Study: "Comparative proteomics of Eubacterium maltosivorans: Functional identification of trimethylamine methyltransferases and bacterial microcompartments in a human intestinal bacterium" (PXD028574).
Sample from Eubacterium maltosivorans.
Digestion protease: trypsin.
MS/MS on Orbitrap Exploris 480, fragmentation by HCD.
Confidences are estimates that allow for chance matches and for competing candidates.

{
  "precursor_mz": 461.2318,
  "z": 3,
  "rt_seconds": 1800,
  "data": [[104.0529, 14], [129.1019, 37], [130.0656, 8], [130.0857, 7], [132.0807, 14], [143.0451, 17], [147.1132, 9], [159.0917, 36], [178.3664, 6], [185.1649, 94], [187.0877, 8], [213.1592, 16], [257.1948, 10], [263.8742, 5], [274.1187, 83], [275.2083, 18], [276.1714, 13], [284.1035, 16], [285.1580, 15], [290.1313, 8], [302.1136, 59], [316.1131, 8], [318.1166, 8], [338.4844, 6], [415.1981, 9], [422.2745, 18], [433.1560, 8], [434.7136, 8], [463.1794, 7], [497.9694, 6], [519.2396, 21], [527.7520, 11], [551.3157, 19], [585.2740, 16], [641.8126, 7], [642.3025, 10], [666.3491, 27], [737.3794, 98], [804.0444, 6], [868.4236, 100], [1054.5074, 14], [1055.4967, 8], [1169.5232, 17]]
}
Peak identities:
  147.1132 y1
  275.2083 y2
  422.2745 y3
  551.3157 y4
  666.3491 y5
  737.3794 y6
  868.4236 y7
  434.7136 y7^2
  1054.5074 y8
  527.7520 y8^2
  1169.5232 y9
  585.2740 y9^2
  641.8126 y10^2
  213.1592 b2
  129.1019 y1-18
  130.0857 y1-17
  257.1948 y2-18
  519.2396 y8-17^2
  185.1649 a2
  274.1187 int DW-28
  276.1714 int FK
  302.1136 int DW
  316.1131 int ADE
  415.1981 int IDW
  433.1560 int DWM
  463.1794 int ADEF
  104.0529 immonium M
  159.0917 immonium W
Ranking: {"VIDWMADEFKK": "firm"}
Theoretical neutral mass: 1380.6748 Da
Precursor mass error: -0.9 ppm
Share of listed intensity explained: 85%
Organism: Eubacterium maltosivorans
Residues the ladder does not order: none